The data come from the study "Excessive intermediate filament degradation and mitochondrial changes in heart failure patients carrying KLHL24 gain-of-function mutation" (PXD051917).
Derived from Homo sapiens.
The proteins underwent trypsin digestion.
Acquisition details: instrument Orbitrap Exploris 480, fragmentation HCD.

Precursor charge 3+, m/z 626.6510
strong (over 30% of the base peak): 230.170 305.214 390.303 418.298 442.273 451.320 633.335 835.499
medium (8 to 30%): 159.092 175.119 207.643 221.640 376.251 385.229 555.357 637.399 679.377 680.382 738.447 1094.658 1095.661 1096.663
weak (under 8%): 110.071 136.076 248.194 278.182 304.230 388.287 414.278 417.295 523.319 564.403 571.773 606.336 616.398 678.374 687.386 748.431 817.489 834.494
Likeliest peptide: [TMTpro]-HLVDETMDPFVDR
Assignment confidence: fairly high, 90%
Mods: a TMTpro tag on the N-terminus; Formula: C76[13C]7H129N19[15N]2O26S; Monoisotopic mass: 1876.9314 Da; Explained intensity: 27%; Backbone bonds with an ion: 5 of 12; From protein: Nucleoporin NUP188 (NUP188, Q5SRE5)
Fragment matches:
110.071	imm(H)
175.119	y1
221.640	b1²⁺
278.182	b2²⁺
305.214	whole tag
385.229	b4²⁺
414.278	a1
442.273	b1
555.357	b2
633.335	y5